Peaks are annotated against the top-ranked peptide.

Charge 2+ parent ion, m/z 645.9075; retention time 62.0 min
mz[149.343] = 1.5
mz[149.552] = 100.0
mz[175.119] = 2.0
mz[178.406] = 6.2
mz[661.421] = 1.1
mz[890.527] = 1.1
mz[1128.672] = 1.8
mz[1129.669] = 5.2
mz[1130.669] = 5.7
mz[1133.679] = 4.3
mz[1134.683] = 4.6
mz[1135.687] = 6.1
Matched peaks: 175.119 y1 | 661.421 b4 | 890.527 b6
Candidate: [TMTpro]-SGLVTQLLR - good, 90%
Calculated mass: 1289.7992 Da
Mass error: +1.0 ppm
Share of listed intensity explained: 3%
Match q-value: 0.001
Protein: 26S proteasome non-ATPase regulatory subunit 5 (PSMD5, Q16401)
Protein positions: 206-214
Protein's organism: Homo sapiens
Precursor neutral mass: 1289.800 Da
Residues the ladder does not order: S1-V4, T5-Q6

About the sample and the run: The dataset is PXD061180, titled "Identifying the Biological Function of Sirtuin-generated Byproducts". Derived from Homo sapiens. Sample details: strain: HCT116; material: cell lysate; extract: soluble fraction after 48-58 °C heat gradient; multiplexed treatments: water control, O-acetyl-ADP-ribose, ADP-ribose, nicotinamide, NAD, AMP (1 mM each). Digestion: trypsin. Run on Orbitrap Fusion Lumos, fragmented with HCD.